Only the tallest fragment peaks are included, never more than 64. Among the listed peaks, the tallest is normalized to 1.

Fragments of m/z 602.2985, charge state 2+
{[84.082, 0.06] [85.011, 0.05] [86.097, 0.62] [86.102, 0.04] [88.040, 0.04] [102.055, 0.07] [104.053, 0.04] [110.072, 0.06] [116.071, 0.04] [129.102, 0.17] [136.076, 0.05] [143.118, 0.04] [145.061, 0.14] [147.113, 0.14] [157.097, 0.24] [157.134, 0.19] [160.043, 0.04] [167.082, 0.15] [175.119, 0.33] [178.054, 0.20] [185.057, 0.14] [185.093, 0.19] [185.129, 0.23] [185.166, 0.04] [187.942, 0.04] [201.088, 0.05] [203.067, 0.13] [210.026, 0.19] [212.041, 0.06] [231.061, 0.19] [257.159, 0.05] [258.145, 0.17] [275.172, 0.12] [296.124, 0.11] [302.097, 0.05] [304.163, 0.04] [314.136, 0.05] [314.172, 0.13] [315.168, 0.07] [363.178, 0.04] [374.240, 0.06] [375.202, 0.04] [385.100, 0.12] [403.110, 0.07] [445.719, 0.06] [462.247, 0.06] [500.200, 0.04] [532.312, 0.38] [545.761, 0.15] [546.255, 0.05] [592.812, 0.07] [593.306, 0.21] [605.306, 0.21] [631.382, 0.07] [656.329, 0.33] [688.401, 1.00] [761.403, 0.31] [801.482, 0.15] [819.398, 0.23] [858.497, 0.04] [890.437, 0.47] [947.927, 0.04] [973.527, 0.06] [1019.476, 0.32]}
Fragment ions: 175.12 y(1), 363.18 y(3), 462.25 y(4), 656.33 y(6), 819.40 y(7), 890.44 y(8), 445.72 y(8)++, 1019.48 y(9), 545.76 y(10)++, 185.13 b(2), 314.17 b(3), 157.13 a(2), 593.31 p-H2O++, 86.10 imm(L/I), 102.06 imm(E), 104.05 imm(M), 110.07 imm(H), 136.08 imm(Y)
Best hit: LAEAYGHVGMR (99%)
Mass error: -3.5 ppm
Intensity explained: 38%
Bond coverage: 8 of 10
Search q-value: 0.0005
Source protein: Acetolactate synthase (ilvI, Q9HVA0)
Location: 509-519
Organism: Pseudomonas aeruginosa
Order not fixed by the main ion series: G6-H7, G9-M10

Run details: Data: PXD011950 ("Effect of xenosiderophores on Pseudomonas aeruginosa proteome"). Organism(s): Pseudomonas aeruginosa PAO1. Sample details: strain: PAO1; material: cell lysate; medium: iron-starvation medium. For digestion, trypsin was used. Acquisition instrument: Q Exactive.